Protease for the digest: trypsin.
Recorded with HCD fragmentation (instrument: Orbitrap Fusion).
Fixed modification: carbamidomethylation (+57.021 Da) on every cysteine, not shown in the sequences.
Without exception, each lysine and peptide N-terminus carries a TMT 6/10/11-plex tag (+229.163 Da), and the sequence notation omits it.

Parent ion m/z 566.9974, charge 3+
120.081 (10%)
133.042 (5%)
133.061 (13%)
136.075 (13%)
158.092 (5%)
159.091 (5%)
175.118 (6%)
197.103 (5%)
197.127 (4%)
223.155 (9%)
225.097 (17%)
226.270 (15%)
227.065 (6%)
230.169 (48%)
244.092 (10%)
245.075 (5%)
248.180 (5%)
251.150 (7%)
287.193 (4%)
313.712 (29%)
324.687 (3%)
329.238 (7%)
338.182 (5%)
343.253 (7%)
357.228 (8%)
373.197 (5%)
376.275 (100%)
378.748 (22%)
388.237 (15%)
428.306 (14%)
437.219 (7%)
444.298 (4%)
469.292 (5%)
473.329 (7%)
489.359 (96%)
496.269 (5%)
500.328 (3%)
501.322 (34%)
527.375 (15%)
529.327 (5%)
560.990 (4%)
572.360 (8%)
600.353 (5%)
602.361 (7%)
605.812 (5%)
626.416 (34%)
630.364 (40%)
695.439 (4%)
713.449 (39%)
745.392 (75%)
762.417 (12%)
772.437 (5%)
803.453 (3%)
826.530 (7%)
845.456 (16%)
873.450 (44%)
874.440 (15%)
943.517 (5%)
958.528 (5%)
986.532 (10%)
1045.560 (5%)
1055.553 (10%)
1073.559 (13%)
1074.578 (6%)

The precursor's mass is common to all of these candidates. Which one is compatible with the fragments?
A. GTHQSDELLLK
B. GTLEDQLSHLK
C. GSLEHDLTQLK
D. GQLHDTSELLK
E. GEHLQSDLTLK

Option B.

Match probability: 0.99
Fragment assignments: 197.103 -> internal SH-CO; 223.155 -> internal HL-CO; 225.097 -> internal SH; 227.065 -> internal ED-H2O; 230.169 -> cleaved tag; 244.092 -> internal DQ; 245.075 -> internal ED; 251.150 -> internal HL; 287.193 -> b(1); 313.712 -> y(3)++; 338.182 -> internal LSH; 357.228 -> y(4)++; 376.275 -> y(1); 388.237 -> b(2); 473.329 -> a(3); 489.359 -> y(2); 501.322 -> b(3); 560.990 -> precursor-H2O+++; 605.812 -> b(9)++; 626.416 -> y(3); 630.364 -> b(4); 695.439 -> y(4)-H2O; 713.449 -> y(4); 745.392 -> b(5); 826.530 -> y(5); 845.456 -> a(6); 873.450 -> b(6); 986.532 -> b(7); 1055.553 -> b(8)-H2O; 1073.559 -> b(8)